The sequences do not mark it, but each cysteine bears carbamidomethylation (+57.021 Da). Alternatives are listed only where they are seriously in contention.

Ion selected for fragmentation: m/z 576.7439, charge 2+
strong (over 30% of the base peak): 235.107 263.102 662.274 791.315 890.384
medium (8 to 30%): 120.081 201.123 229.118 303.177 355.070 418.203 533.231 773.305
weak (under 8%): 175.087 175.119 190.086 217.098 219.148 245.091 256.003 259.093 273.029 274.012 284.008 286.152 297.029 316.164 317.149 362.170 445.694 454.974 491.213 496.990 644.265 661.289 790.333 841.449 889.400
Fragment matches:
y1+: 175.119
y2+: 303.177
y3+: 418.203
y4+: 533.231
y5+: 662.274
y6+: 791.315
y7+: 890.384
y7++: 445.694
b2+: 263.102
b3+: 362.170
b4+: 491.213
y2-NH3+: 286.152
y5-H2O+: 644.265
y6-H2O+: 773.305
b2-H2O+: 245.091
a2+: 235.107
int VE-CO: 201.123
int VE: 229.118
int EE: 259.093
Imm-F: 120.081
Leading candidate: DFVEEDN(deam)QR, high, 99%
Formula: C47H69N13O21
Error: +0.1 ppm
Share of listed intensity explained: 89%
Cleavages seen: 7 of 8
Measured neutral mass: 1151.473 Da

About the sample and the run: Material from Homo sapiens was analysed. Peptides were produced with trypsin as the protease. The spectra were recorded with HCD fragmentation.